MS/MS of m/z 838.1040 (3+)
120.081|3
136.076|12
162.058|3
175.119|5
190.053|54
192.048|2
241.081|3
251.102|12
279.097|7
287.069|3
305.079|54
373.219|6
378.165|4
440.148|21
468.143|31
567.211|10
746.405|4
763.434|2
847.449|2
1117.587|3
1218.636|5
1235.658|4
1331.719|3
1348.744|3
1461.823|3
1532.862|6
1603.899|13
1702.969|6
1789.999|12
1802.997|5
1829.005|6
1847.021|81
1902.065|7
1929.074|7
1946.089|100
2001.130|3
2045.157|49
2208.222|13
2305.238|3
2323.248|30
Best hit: (ac)-M(ox)DYVVGSVAALITGNVTPHRPTR, probability 99%
Modifications: acetylation on the N-terminus and oxidation on M1; Share of listed intensity explained: 97%; Cleavages seen: 15 of 22; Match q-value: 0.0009; Measured neutral mass: 2511.290 Da
Fragment matches:
120.081|3 (?)
136.076|12 (imm Y)
162.058|3 (a1)
175.119|5 (y1)
190.053|54 (b1)
192.048|2 (?)
241.081|3 (b2-64)
251.102|12 (int. DY-28)
279.097|7 (int. DY)
287.069|3 (b2-18)
305.079|54 (b2)
373.219|6 (y3)
378.165|4 (int. DYV)
440.148|21 (a3)
468.143|31 (b3)
567.211|10 (b4)
746.405|4 (y6-17)
763.434|2 (y6)
847.449|2 (y7-17)
1117.587|3 (y10-17)
1218.636|5 (y11-17)
1235.658|4 (y11)
1331.719|3 (y12-17)
1348.744|3 (y12)
1461.823|3 (y13)
1532.862|6 (y14)
1603.899|13 (y15)
1702.969|6 (y16)
1789.999|12 (y17)
1802.997|5 (?)
1829.005|6 (y18-18)
1847.021|81 (y18)
1902.065|7 (?)
1929.074|7 (y19-17)
1946.089|100 (y19)
2001.130|3 (?)
2045.157|49 (y20)
2208.222|13 (y21)
2305.238|3 (y22-18)
2323.248|30 (y22)

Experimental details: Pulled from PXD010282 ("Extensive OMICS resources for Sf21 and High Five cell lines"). Species listed for the study: Spodoptera frugiperda and Trichoplusia ni. Sample details: strain: Sf21; material: cells; extract: tryptic peptides, high pH reversed-phase prefractionated; method: MaxQuant Andromeda peak list, HCD FTMS. enzyme=trypsin. Fragment m/z values are singly charged equivalents where a charge could be assigned, and as recorded otherwise.